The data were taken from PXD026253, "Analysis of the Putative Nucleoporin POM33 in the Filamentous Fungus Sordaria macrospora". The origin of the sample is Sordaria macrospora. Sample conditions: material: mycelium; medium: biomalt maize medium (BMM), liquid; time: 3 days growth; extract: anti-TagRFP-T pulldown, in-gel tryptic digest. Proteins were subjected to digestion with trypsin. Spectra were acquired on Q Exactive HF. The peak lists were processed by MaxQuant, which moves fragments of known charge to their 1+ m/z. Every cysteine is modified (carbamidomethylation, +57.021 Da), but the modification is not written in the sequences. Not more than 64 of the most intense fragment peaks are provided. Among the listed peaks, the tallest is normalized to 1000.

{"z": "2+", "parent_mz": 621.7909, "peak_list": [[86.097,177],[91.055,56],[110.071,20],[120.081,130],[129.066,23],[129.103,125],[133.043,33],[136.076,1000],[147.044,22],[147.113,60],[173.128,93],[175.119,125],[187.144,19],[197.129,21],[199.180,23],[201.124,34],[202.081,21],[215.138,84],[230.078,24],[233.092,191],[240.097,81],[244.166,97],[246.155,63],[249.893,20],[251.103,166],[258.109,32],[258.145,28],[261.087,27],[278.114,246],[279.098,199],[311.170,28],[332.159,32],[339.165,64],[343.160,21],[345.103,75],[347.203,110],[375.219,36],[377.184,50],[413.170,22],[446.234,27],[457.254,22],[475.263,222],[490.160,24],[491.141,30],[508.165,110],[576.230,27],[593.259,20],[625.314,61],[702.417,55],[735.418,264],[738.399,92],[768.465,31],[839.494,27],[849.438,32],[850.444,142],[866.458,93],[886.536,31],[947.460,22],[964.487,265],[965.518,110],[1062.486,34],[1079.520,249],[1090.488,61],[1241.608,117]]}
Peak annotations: 175.12: y1; 246.16: y2; 347.20: y3; 475.26: y4; 735.42: y6; 850.44: y7; 964.49: y8; 1079.52: y9; 279.10: b2; 508.17: b4; 457.25: y4-H2O; 947.46: y8-NH3; 1062.49: y9-NH3; 261.09: b2-H2O; 490.16: b4-H2O; 491.14: b4-NH3; 251.10: a2; 202.08: DN-CO internal; 230.08: DN internal; 343.16: NDL internal; 345.10: DND internal; 377.18: FQT internal; 86.10: immonium L/I; 120.08: immonium F; 136.08: immonium Y
Top hit: YDNDLFQTAR, probability 0.99
Modifications: none | Elemental formula: C54H79N15O19 | Calculated monoisotopic mass: 1241.5677 Da | Precursor mass error: -0.3 ppm | Intensity explained: 61% | Neutral mass: 1241.567 Da | Order taken from the database: L5-F6